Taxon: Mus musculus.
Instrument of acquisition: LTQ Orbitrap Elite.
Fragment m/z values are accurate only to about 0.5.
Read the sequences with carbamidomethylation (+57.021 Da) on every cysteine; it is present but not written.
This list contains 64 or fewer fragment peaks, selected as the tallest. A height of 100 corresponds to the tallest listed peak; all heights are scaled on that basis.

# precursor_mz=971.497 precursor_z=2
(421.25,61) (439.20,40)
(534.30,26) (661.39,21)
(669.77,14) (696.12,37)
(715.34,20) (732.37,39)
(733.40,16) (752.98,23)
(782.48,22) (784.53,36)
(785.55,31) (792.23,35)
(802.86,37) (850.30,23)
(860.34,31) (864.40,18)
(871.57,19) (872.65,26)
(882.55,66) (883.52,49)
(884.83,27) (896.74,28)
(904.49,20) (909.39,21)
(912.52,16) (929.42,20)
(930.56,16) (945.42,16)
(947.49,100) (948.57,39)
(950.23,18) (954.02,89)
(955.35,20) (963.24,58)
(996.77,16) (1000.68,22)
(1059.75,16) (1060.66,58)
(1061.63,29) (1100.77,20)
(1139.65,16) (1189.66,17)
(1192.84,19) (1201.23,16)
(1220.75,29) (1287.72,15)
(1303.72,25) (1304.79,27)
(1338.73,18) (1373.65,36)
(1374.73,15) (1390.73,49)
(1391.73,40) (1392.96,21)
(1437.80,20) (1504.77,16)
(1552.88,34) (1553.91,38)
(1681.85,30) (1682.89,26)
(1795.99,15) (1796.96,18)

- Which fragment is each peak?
  y5 = 661.39; y6 +A = 732.37; y7 +Q = 860.34; y8 +S = 947.49; y9 +L = 1060.66; y10 +E = 1189.66; y11 +N = 1303.72; y12 +S = 1390.73; y12++ = 696.12; y14++ +TL = 802.86; b4 = 439.20; b8 = 882.55; b13 = 1437.80; b14 +D = 1552.88; b15 +E = 1681.85; b16 +N = 1795.99; y6-NH3 = 715.34; y8-H2O = 929.42; b4-H2O = 421.25; b5-H2O = 534.30; b8-H2O = 864.40; y6 iso1 = 733.40; y8 iso1 = 948.57; y9 iso1 = 1061.63; y12 iso1 = 1391.73; b14 iso1 = 1553.91; b15 iso1 = 1682.89; b16 iso1 = 1796.96

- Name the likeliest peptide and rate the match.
  [-17.0265]-QLLTLSNELSQARDENK
How sure: confident

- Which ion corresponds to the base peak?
  Identity of m/z 947.49: y8 - the last 8 residues (SQARDENK), charge 1+.